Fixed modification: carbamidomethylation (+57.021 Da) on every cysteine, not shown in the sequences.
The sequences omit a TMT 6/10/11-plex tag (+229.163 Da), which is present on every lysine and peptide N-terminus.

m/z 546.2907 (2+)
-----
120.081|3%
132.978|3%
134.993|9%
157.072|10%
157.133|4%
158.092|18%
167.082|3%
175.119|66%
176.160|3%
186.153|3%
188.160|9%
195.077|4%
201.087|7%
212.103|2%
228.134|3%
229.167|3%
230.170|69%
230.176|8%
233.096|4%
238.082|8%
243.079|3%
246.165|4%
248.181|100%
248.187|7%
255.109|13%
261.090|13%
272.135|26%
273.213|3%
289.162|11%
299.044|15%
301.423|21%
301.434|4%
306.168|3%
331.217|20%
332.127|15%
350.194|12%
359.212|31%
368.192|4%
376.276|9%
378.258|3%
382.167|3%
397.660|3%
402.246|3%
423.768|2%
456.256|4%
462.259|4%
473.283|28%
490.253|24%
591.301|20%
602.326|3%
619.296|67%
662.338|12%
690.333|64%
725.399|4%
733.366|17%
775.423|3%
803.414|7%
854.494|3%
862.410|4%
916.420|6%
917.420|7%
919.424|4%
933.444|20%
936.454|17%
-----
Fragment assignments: 175.119 [y1], 289.162 [y2], 402.246 [y3], 473.283 [y4], 602.326 [y5], 733.366 [y6], 359.212 [b1], 490.253 [b2], 619.296 [b3], 690.333 [b4], 803.414 [b5], 158.092 [y1-NH3], 272.135 [y2-NH3], 456.256 [y4-NH3], 331.217 [a1], 462.259 [a2], 591.301 [a3], 662.338 [a4], 775.423 [a5], 201.087 [EA internal], 228.134 [LN internal], 233.096 [ME-CO internal], 243.079 [ME-H2O internal], 261.090 [ME internal], 332.127 [MEA internal], 230.170 [intact tag]
Best candidate: EMEALNR [confident, 99%]
Mods: only the fixed ones; Share of listed intensity explained: 61%; Backbone bonds with an ion: 6 of 6; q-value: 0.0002; Source protein: Monocarboxylate transporter 2 (Slc16a7, O70451); Measured neutral mass: 1090.567 Da

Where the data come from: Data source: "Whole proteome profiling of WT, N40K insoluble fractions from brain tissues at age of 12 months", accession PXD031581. The sample analysed here came from Mus musculus. Conditions of this sample: run type: fraction series; material: hippocampus; time: 12 months of age; extract: RIPA-insoluble fraction (8 M urea, 2% SDS); tmt mix: wild type and N40K transgenic; fraction: 25. Enzyme used for proteolysis: trypsin. Mass spectrometer: Q Exactive HF. Fragmentation method: HCD.